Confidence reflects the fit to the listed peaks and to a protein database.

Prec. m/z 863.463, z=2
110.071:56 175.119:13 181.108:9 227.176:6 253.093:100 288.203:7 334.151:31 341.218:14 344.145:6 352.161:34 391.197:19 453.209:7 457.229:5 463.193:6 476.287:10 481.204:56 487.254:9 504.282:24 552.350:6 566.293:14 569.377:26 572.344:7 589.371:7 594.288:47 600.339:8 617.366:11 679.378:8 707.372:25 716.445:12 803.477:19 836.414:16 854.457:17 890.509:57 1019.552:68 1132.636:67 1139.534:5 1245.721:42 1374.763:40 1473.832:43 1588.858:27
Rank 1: HDVELLESSFPAILR
Conf.: confident
Alternative assignments: none in contention
Mods: none
Formula: C78H124N20O24
Share of listed intensity explained: 88%
Bond coverage: 12 of 14
Order not shown by the fragments: P11-I13
Identified fragments: 253.093 -> b2, 1019.552 -> y9, 1132.636 -> y10, 890.509 -> y8, 110.071 -> Imm-H, 481.204 -> b4, 594.288 -> b5, 1473.832 -> y13, 1245.721 -> y11, 1374.763 -> y12, 352.161 -> b3, 334.151 -> b3-18, 1588.858 -> y14, 569.377 -> y5, 707.372 -> b6, 803.477 -> y7, 854.457 -> precursor-18^2+, 836.414 -> b7, 566.293 -> a5, 175.119 -> y1, 716.445 -> y6, 679.378 -> y12-17^2+, 453.209 -> a4, 288.203 -> y2, 552.350 -> y5-17, 344.145 -> int(DVE), 463.193 -> b4-18, 227.176 -> int(LL), 1139.534 -> b10-18, 457.229 -> int(DVEL)

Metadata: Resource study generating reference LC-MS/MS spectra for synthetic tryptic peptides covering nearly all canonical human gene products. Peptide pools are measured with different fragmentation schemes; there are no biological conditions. Sample details: run type: standard. The peptide ions were fragmented by HCD. The sample consists of synthetic peptides.